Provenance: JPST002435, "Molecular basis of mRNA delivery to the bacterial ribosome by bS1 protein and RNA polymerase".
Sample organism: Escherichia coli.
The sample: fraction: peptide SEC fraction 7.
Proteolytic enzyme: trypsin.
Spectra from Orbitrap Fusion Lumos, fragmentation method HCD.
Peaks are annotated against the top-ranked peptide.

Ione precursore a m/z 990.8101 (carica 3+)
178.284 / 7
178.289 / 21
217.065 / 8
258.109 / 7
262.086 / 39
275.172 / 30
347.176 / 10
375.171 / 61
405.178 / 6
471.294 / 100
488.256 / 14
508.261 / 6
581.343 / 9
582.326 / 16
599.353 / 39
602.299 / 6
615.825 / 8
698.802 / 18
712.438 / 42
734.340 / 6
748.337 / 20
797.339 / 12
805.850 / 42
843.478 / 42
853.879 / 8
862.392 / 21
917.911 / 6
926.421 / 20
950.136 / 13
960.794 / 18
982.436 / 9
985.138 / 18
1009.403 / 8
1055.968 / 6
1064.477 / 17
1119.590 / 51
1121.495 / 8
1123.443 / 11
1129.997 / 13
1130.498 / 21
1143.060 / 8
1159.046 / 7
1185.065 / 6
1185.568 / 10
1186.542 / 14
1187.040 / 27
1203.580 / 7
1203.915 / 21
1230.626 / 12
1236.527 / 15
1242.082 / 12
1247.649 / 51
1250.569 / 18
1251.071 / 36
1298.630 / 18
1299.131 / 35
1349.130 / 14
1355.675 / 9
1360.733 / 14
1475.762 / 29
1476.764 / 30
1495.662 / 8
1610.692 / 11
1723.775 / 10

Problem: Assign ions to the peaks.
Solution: 258.109 (internal-QE); 262.086 (b2); 275.172 (y3); 347.176 (a3); 375.171 (b3); 405.178 (internal-QEF); 471.294 (y5); 488.256 (b4); 582.326 (y6-NH3); 599.353 (y6); 602.299 (b5); 698.802 (b13 2+); 712.438 (y7); 748.337 (b14 2+); 797.339 (b15-NH3 2+); 805.850 (b15 2+); 843.478 (y8); 853.879 (b16-NH3 2+); 862.392 (b16 2+); 917.911 (b17-NH3 2+); 926.421 (b17 2+); 982.436 (b9); 985.138 (precursor-NH3 3+); 1055.968 (b19-NH3 2+); 1064.477 (b19 2+); 1119.590 (y10); 1129.997 (b20 2+); 1130.498 (b20 2+ M+1); 1185.065 (y22 2+); 1185.568 (y22 2+ M+1); 1186.542 (b21 2+); 1187.040 (b21 2+ M+1); 1230.626 (y11-NH3); 1242.082 (y23 2+); 1247.649 (y11); 1250.569 (b22 2+); 1251.071 (b22 2+ M+1); 1298.630 (y24 2+); 1299.131 (y24 2+ M+1); 1360.733 (y12); 1475.762 (y13); 1476.764 (y13 M+1); 1495.662 (b14); 1610.692 (b15); 1723.775 (b16)

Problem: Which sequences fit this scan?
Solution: {"M[Oxidation]NIINGGEHADNNVDIQEFMIQPVGAK": "99%"}

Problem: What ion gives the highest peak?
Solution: The identity of the m/z 471.294 peak is y5: the last 5 residues (PVGAK), charge 1+.

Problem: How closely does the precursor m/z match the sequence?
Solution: Calculation gives m/z 990.8077, hence an error of +2.5 ppm.

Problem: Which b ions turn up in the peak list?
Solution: b2, b3, b4, b5, b9, b13, b14, b15, b16, b17, b19, b20, b21 and b22.

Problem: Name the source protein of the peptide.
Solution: Enolase (eno, P0A6Q1), residues 151 to 177.